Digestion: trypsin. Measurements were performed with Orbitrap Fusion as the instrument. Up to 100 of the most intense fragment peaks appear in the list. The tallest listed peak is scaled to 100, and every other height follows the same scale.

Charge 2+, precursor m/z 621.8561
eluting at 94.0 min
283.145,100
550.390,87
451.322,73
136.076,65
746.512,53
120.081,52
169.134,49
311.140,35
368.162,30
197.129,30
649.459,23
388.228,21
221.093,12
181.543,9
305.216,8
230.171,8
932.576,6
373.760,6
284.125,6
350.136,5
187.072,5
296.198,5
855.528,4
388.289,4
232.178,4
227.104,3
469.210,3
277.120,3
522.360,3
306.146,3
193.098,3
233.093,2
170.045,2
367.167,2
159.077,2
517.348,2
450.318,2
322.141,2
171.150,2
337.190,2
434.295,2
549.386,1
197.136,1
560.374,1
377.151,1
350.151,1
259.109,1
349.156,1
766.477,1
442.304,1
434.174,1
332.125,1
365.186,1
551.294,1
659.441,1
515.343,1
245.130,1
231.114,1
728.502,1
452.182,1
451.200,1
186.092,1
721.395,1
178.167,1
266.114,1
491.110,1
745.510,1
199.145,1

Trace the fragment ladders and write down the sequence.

For the precursor at m/z 621.8561 in charge state 2+, the neutral mass is 1241.698 Da.

y ladder (C-terminus first), start = water + proton (19.018):
y1 451.322: +432.304 = K(+304.21)
y2 550.390: +99.068 = V
y3 649.459: +99.069 = V
y4 746.512: +97.053 = P
y? 932.576: +186.064 = a gap (could be W, or A + D, or E + G, in either order)
What remains between the final y ion and the whole peptide (MH+)? 310.13 = a gap (could be F + Y, in either order)

Series: b; read from: N-terminus; start: a proton (1.007):
b2 311.140: +310.133 = a gap (could be F + Y, in either order)
b3 368.162: +57.022 = G

Between the cleavages of b 368.162 and y 746.512, by the precursor mass: 129.04 = E

From these steps alone: [310.133 Da]GEPVVK[TMTpro].

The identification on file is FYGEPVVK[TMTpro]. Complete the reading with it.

310.133 = FY (calculated 310.132)
The whole peptide comes to 1241.698 Da, against 1241.698 measured.

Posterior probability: 99%
Matched peaks: 120.08 -> imm F | 136.08 -> imm Y | 159.08 -> int(GE-CO) | 169.13 -> int(PV-CO) | 171.15 -> int(VV-CO) | 187.07 -> int(GE) | 193.10 -> int(YG-CO) | 197.13 -> int(PV) | 199.15 -> int(VV) | 221.09 -> int(YG) | 227.10 -> int(EP) | 266.11 -> int(GEP-H2O) | 283.15 -> a(2) | 284.13 -> int(GEP) | 296.20 -> int(PVV) | 305.22 -> intact tag | 311.14 -> b(2) | 332.13 -> int(YGE-H2O) | 350.14 -> int(YGE) | 350.15 -> b(3)-H2O | 368.16 -> b(3) | 373.76 -> y(4)++ | 434.30 -> y(1)-NH3 | 451.32 -> y(1) | 550.39 -> y(2) | 649.46 -> y(3) | 728.50 -> y(4)-H2O | 746.51 -> y(4) | 932.58 -> y(6)